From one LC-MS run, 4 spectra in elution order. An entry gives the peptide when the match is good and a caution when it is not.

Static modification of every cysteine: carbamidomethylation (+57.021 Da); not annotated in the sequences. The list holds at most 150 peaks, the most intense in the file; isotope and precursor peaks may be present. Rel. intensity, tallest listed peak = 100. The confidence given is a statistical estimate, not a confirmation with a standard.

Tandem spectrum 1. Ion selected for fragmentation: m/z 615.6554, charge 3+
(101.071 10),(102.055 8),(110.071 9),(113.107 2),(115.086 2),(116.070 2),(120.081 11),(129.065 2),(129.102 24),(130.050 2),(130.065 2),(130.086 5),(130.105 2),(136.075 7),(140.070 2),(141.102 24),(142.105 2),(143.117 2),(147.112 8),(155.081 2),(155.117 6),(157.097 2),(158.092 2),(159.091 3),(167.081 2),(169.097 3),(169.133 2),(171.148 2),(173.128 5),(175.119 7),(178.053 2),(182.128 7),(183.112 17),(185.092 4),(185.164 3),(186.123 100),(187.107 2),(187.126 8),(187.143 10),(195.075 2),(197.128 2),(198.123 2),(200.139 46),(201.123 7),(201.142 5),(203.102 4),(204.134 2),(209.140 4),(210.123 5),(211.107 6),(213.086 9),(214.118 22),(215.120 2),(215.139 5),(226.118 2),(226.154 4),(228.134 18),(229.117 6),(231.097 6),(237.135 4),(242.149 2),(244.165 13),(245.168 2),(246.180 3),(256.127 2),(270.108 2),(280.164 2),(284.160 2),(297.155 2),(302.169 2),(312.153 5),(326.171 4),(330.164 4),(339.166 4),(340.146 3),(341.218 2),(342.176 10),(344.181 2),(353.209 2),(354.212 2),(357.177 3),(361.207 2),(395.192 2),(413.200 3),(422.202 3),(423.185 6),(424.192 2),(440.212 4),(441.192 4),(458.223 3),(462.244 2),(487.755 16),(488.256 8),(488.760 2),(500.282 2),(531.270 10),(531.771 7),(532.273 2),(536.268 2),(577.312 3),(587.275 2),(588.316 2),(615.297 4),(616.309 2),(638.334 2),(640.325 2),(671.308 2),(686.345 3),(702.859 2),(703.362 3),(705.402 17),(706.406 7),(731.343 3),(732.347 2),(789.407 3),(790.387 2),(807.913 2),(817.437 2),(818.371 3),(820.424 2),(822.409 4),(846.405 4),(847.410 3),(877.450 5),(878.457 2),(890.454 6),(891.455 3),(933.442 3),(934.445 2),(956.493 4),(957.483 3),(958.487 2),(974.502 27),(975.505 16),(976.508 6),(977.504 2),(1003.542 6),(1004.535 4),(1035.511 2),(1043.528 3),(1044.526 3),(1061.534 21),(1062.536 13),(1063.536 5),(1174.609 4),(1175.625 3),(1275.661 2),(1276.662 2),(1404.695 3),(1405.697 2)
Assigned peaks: 147.112: y1 +K, 244.165: y2 +P, 705.402: y6, 820.424: y7 +D, 877.450: y8 +G, 974.502: y9 +P, 487.755: y9²⁺, 1061.534: y10 +S, 531.270: y10²⁺, 1174.609: y11 +I, 1275.661: y12 +T, 638.334: y12²⁺, 1404.695: y13 +E, 702.859: y13²⁺, 129.102: y1-H2O, 130.086: y1-NH3, 226.154: y2-H2O, 956.493: y9-H2O, 957.483: y9-NH3, 1043.528: y10-H2O, 270.108: int PGD, 284.160: int TIS-H2O, 302.169: int TIS, 326.171: int IET-H2O, 344.181: int IET, 462.244: int GRTF, 102.055: immonium E, 120.081: immonium F, 245.168: y2+i, 488.256: y9²⁺+i, 488.760: y9²⁺+2i, 531.771: y10²⁺+i, 532.273: y10²⁺+2i, 703.362: y13²⁺+i, 706.406: y6+i, 878.457: y8+i, 958.487: y9-NH3+i, 975.505: y9+i, 976.508: y9+2i, 977.504: y9+3i, 1044.526: y10-H2O+i, 1062.536: y10+i, 1063.536: y10+2i, 1276.662: y12+i, 1405.697: y13+i
Plausible peptides:
- (+42.01)-GVEIETISPGDGRTFPK (fairly high)

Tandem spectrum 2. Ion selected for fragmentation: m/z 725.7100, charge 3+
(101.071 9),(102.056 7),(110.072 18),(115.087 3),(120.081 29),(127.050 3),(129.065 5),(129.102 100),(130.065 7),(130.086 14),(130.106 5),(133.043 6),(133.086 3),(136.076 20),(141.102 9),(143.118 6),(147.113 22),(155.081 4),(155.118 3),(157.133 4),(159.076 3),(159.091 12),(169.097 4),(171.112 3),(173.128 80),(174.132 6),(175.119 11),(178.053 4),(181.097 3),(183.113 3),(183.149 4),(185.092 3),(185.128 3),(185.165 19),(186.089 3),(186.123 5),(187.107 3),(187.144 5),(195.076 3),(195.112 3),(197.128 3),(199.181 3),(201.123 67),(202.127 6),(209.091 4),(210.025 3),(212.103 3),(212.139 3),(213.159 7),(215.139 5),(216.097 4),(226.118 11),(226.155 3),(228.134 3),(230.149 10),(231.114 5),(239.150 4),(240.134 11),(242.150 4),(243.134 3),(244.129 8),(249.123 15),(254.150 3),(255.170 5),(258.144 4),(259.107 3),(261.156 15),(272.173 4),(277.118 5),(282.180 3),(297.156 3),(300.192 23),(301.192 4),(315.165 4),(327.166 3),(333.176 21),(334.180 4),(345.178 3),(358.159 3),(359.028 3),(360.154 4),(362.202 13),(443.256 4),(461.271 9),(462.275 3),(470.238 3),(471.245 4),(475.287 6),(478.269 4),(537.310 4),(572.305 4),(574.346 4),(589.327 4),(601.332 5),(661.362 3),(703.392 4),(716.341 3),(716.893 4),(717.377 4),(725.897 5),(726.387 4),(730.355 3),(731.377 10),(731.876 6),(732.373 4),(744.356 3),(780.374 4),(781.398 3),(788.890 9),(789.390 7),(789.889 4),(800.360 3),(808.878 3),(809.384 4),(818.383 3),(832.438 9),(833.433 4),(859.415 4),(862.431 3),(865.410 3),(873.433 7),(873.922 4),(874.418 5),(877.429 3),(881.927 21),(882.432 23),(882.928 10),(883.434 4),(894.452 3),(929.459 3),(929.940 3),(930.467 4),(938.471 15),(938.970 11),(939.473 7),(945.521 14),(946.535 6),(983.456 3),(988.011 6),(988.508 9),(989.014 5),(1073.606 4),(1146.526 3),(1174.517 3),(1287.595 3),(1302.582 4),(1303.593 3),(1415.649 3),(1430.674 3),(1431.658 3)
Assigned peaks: 147.113: y1 +K, 333.176: y3 +GE, 461.271: y4 +K, 589.327: y5 +Q, 731.377: y12²⁺, 788.890: y13²⁺ +D, 881.927: y14²⁺ +W, 938.471: y15²⁺ +I, 988.011: y16²⁺ +V, 201.123: b2 +SL, 300.192: b3 +V, 129.102: y1-H2O, 130.086: y1-NH3, 258.144: y2-H2O, 130.065: y2-NH3²⁺, 315.165: y3-H2O, 443.256: y4-H2O, 572.305: y5-NH3, 780.374: y13-NH3²⁺, 929.459: y15-H2O²⁺, 183.113: b2-H2O, 282.180: b3-H2O, 173.128: a2, 101.071: immonium Q, 102.056: immonium E, 133.043: immonium C(cam), 159.091: immonium W, 130.106: y1-H2O+i, 174.132: a2+i, 202.127: b2+i, 334.180: y3+i, 462.275: y4+i, 731.876: y12²⁺+i, 732.373: y12²⁺+2i, 789.390: y13²⁺+i, 789.889: y13²⁺+2i, 882.432: y14²⁺+i, 882.928: y14²⁺+2i, 883.434: y14²⁺+3i, 938.970: y15²⁺+i, 939.473: y15²⁺+2i, 988.508: y16²⁺+i, 989.014: y16²⁺+2i
Plausible peptides:
- SLVIWDNDRLTCIQKGEK (high)

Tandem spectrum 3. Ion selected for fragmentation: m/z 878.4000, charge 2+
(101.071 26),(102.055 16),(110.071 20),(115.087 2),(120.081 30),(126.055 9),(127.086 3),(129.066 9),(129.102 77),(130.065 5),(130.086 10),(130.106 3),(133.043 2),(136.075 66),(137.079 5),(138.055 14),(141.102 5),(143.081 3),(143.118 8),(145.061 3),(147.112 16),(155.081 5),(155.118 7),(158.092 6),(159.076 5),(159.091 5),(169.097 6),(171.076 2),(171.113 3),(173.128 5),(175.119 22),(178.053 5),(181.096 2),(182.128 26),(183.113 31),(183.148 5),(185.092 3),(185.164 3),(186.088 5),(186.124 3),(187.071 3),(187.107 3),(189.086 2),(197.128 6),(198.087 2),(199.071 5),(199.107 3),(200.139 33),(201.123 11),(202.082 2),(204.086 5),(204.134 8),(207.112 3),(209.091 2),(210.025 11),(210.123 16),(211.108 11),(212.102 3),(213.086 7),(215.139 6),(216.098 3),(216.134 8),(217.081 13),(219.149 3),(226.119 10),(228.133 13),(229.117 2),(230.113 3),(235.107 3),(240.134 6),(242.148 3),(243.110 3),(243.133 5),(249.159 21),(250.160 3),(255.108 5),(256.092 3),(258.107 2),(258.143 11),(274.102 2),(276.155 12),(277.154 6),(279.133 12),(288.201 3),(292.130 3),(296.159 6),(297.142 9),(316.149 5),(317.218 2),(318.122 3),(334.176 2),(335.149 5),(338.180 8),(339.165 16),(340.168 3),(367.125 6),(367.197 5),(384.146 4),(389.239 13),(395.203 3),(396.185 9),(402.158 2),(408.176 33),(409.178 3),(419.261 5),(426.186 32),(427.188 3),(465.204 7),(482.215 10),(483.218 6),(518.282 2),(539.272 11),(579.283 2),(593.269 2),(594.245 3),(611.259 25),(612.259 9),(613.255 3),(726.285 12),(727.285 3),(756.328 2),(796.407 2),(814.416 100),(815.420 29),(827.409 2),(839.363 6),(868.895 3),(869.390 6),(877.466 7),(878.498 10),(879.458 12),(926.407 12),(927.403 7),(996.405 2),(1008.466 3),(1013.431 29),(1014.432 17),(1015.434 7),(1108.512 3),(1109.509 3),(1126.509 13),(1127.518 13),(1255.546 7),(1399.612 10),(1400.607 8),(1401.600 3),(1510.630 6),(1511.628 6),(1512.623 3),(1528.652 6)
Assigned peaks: 175.119: y1 +R, 335.149: y2 +C, 482.215: y3 +F, 611.259: y4 +E, 726.285: y5 +D, 839.363: y6 +I, 926.407: y7 +S, 1013.431: y8 +S, 1126.509: y9 +I, 1255.546: y10 +E, 1399.612: y12 +GS, 228.133: b2 +QV, 158.092: y1-NH3, 318.122: y2-NH3, 996.405: y8-NH3, 1108.512: y9-H2O, 1510.630: y13-NH3, 210.123: b2-H2O, 211.108: b2-NH3, 338.180: b3-H2O, 339.165: b3-NH3, 395.203: b4-H2O, 396.185: b4-NH3, 101.071: a1, 200.139: a2, 868.895: precursor-H2O²⁺, 869.390: precursor-NH3²⁺, 256.092: int GSE-H2O, 274.102: int GSE, 316.149: int SID, 402.158: int QGSE, 102.055: immonium E, 120.081: immonium F, 133.043: immonium C(cam), 340.168: b3-NH3+i, 483.218: y3+i, 612.259: y4+i, 727.285: y5+i, 927.403: y7+i, 1014.432: y8+i, 1015.434: y8+2i, 1109.509: y9-H2O+i, 1127.518: y9+i, 1400.607: y12+i, 1401.600: y12+2i, 1511.628: y13-NH3+i, 1512.623: y13-NH3+2i
Plausible peptides:
- QVQGSEISSIDEFCR as its M+1 isotope (low)
- QVQ(+0.98)GSEISSIDEFCR (very low)

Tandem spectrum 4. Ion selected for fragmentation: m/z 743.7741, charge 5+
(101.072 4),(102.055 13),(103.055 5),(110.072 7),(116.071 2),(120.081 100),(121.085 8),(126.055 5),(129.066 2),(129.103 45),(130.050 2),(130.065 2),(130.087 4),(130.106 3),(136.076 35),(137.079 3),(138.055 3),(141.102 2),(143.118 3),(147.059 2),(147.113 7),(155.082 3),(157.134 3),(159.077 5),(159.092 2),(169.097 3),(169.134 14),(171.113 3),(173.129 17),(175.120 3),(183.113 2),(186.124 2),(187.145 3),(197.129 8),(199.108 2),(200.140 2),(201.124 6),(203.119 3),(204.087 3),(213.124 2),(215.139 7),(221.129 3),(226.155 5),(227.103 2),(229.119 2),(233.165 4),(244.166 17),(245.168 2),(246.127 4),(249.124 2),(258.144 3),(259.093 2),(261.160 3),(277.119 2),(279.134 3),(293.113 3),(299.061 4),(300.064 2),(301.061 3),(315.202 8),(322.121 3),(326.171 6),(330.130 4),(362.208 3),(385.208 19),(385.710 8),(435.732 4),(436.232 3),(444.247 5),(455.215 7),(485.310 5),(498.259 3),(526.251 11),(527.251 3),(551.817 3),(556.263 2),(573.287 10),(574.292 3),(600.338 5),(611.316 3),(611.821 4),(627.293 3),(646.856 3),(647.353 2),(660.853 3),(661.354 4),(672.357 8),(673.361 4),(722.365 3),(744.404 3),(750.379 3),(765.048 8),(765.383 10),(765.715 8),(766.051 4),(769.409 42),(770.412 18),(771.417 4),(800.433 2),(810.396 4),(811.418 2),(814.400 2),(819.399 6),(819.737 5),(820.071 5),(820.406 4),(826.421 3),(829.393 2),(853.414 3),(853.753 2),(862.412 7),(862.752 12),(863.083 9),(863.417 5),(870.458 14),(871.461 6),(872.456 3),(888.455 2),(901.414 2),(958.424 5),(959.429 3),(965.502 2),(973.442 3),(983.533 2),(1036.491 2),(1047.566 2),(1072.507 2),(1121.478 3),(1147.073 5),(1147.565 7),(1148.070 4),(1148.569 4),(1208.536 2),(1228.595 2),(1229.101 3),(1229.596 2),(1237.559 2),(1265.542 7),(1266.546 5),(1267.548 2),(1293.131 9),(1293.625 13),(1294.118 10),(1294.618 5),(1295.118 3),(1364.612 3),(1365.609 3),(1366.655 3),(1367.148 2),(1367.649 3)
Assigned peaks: 147.113: y1 +K, 244.166: y2 +P, 315.202: y3 +A, 444.247: y4 +E, 573.287: y5 +E, 672.357: y6 +V, 769.409: y7 +P, 385.208: y7²⁺, 870.458: y8 +T, 435.732: y8²⁺, 983.533: y9 +L, 159.077: b2 +TG, 258.144: b3 +V, 485.310: b5 +KV, 600.338: b6 +D, 611.316: b11²⁺, 660.853: b12²⁺ +V, 814.400: b15²⁺ +GSY, 1147.073: b21²⁺, 765.048: b21³⁺, 1228.595: b22²⁺ +Y, 819.399: b22³⁺, 1293.131: b23²⁺ +E, 862.412: b23³⁺, 1366.655: b24²⁺ +F, 129.103: y1-H2O, 130.087: y1-NH3, 226.155: y2-H2O, 556.263: y5-NH3, 141.102: int AP-CO, 155.082: int GP, 169.097: int AP, 169.134: int PV-CO, 171.113: int TP-CO, 187.145: int LT-CO, 197.129: int PV, 199.108: int TP, 201.124: int VE-CO, 215.139: int LT, 221.129: int TF-CO, 227.103: int PE, 229.119: int VE, 233.165: int FL-CO, 249.124: int TF, 259.093: int EE, 261.160: int FL, 277.119: int EF, 293.113: int EY, 326.171: int PVE, 330.130: int EEA, 362.208: int FLT, 455.215: int PVEE, 526.251: int PVEEA, 102.055: immonium E, 120.081: immonium F, 136.076: immonium Y, 121.085: immonium F+i, 137.079: immonium Y+i, 245.168: y2+i, 385.710: y7²⁺+i, 436.232: y8²⁺+i, 527.251: int PVEEA+i, 574.292: y5+i, 611.821: b11²⁺+i, 661.354: b12²⁺+i, 673.361: y6+i, 765.383: b21³⁺+i, 765.715: b21³⁺+2i, 766.051: b21³⁺+3i, 770.412: y7+i, 771.417: y7+2i, 819.737: b22³⁺+i, 820.071: b22³⁺+2i, 820.406: b22³⁺+3i, 862.752: b23³⁺+i, 863.083: b23³⁺+2i, 863.417: b23³⁺+3i, 871.461: y8+i, 1147.565: b21²⁺+i, 1148.070: b21²⁺+2i, 1148.569: b21²⁺+3i, 1229.101: b22²⁺+i, 1229.596: b22²⁺+2i, 1293.625: b23²⁺+i, 1294.118: b23²⁺+2i, 1294.618: b23²⁺+3i, 1367.148: b24²⁺+i, 1367.649: b24²⁺+2i
Plausible peptides:
- TGVKVDK(+43.01)ATFMVGSYGPRPEEYEFLTPVEEAPK (fairly high)
- (+43.01)-TGVKVDKATFMVGSYGPRPEEYEFLTPVEEAPK (very low)

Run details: The sample analysed here came from Homo sapiens. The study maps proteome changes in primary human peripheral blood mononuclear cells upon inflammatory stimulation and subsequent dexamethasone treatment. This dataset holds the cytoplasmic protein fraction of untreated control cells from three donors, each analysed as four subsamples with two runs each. The protein sample was treated with trypsin for digestion. Fragmentation by HCD.